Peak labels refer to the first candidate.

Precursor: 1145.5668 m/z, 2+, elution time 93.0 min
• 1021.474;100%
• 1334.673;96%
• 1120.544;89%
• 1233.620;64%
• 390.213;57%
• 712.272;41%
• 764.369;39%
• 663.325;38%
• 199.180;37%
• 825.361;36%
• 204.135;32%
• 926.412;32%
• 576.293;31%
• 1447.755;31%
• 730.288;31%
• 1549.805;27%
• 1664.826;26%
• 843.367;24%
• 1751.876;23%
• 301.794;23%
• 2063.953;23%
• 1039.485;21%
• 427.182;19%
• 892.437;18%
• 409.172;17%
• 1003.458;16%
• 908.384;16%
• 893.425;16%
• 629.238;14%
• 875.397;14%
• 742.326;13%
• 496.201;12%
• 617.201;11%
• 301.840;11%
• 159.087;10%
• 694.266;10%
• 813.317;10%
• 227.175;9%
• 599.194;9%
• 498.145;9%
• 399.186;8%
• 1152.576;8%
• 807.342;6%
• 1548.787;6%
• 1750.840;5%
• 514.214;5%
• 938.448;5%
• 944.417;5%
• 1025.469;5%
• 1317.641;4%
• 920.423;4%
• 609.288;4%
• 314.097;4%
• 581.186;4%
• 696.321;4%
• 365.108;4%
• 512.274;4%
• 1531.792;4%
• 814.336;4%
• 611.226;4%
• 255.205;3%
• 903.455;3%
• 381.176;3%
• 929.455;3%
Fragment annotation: 204.135 (y2+), 390.213 (y3+), 576.293 (y4+), 663.325 (y5+), 764.369 (y6+), 892.437 (y7+), 1021.474 (y8+), 1120.544 (y9+), 1233.620 (y10+), 1334.673 (y11+), 1447.755 (y12+), 1548.787 (y13+), 2063.953 (y18+), 227.175 (b2+), 742.326 (b7+), 843.367 (b8+), 875.397 (y7-NH3+), 1003.458 (y8-H2O+), 1317.641 (y11-NH3+), 1531.792 (y13-NH3+), 609.288 (b6-H2O+), 825.361 (b8-H2O+), 938.448 (b9-H2O+), 1039.485 (b10-H2O+), 1152.576 (b11-H2O+), 199.180 (a2+), 314.097 (int N[Ammonia-loss]DT), 427.182 (int IN[Ammonia-loss]DT)
Interpretation: LIN[Ammonia-loss]DTSDTLTLVEQTSWWGK - 70%

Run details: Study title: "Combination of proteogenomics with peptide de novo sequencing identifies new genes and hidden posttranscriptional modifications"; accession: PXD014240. Sampled organism(s): Sordaria macrospora. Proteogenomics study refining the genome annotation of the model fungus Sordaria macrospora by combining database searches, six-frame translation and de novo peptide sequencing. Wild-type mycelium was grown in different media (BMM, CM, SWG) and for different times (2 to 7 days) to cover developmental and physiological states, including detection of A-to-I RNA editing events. The sample: strain: R19027 (wild type); genotype: wild type; genome: PRJNA391581; material: mycelium; time: 7 days; medium: BMM liquid medium; method: trypsin digestion, pH 8. For digestion, trypsin was used.